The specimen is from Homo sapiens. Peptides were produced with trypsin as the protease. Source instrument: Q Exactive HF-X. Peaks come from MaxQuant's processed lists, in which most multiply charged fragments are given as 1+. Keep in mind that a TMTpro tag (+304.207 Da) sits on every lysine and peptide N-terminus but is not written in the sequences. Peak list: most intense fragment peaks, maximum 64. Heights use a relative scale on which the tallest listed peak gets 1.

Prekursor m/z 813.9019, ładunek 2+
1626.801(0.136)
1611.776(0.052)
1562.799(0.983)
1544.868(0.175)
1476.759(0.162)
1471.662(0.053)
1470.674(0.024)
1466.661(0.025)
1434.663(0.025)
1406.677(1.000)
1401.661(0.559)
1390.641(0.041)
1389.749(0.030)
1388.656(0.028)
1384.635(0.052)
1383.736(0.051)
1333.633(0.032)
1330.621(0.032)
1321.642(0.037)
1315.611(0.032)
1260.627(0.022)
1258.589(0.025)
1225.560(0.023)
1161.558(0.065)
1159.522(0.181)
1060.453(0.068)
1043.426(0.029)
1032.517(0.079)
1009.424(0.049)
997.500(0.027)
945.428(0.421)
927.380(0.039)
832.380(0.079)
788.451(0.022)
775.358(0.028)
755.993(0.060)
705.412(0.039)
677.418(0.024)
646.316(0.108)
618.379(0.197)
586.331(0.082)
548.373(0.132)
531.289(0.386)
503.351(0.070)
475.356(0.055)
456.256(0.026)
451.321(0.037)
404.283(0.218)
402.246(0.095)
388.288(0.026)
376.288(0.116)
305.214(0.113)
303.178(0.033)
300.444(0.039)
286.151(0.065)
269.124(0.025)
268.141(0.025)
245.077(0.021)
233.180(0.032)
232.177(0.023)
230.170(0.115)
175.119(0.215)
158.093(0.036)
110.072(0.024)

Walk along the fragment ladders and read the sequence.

The precursor, m/z 813.9019 with charge state 2+, has neutral mass 1625.789 Da.

y-ion ladder, read starting at the C-terminus, from H2O plus a proton (19.018):
y1 175.119: +156.101 = R
y2 303.178: +128.059 = Q
y3 402.246: +99.068 = V
y4 531.289: +129.043 = E
y5 646.316: +115.027 = D
y6 775.358: +129.042 = E
y8 1009.424: +234.066 = a gap, perhaps C + M, or M(+15.99) + S
Remainder from the last y ion to MH+: 617.37 = a gap, left open

b ions, from the N-terminus, starting at a proton (1.007):
b1 404.283: +403.276 = V with the terminal +304.21
b2 503.351: +99.068 = V
b3 618.379: +115.028 = D
b4 705.412: +87.033 = S
b? 1225.560: +520.148 = a gap, left open
Interval from the last b ion to the full peptide (MH+ less H2O): 383.23 = a gap, left open

Between the cleavages of b 705.412 and y 775.358, by the precursor mass: 147.03 = M(+15.99)

Spectrum assigned to VVDSM(+15.99)EDEVQR (calc. 1625.789 Da).

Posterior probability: 0.99
Fragment annotation: y1-NH3 at 158.09, y1 at 175.12, y2-NH3 at 286.15, y2 at 303.18, cleaved tag at 305.21, a1 at 376.29, y3 at 402.25, b1 at 404.28, a2 at 475.36, b2 at 503.35, y4 at 531.29, b3 at 618.38, y5 at 646.32, a4 at 677.42, b4 at 705.41, y6 at 775.36, b5-CH4SO at 788.45, y8-CH4SO at 945.43, y8 at 1009.42, b7-CH4SO at 1032.52, y9-CH4SO at 1060.45, y10-CH4SO at 1159.52, b8-CH4SO at 1161.56, b8 at 1225.56, b9-CH4SO at 1260.63, b10-H2O at 1434.66, parent at 1626.80